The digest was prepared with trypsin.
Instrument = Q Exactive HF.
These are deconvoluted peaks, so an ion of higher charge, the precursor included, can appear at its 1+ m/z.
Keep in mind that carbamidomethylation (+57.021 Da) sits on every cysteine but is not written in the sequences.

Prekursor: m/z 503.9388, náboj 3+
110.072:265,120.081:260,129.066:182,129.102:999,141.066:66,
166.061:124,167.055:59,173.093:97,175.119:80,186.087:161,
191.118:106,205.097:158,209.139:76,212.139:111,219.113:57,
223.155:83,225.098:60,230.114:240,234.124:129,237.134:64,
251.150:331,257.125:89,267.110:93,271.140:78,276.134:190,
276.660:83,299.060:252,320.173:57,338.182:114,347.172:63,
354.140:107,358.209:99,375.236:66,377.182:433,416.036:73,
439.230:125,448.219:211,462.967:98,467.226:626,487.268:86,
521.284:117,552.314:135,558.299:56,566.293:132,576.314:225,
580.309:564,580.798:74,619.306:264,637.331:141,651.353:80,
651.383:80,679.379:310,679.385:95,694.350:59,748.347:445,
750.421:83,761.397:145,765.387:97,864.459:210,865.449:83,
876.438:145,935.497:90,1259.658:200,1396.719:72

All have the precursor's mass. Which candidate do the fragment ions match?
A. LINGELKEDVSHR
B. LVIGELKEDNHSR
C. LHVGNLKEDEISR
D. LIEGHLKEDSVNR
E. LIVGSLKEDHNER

C = LHVGNLKEDEISR.

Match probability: 99%
Labelled peaks:
175.12 → y1
375.24 → y3
619.31 → y5
748.35 → y6
876.44 → y7
580.80 → y10++
1259.66 → y11
1396.72 → y12
251.15 → b2
521.28 → b5
358.21 → y3-NH3
223.16 → a2
271.14 → internal-VGN
110.07 → immonium H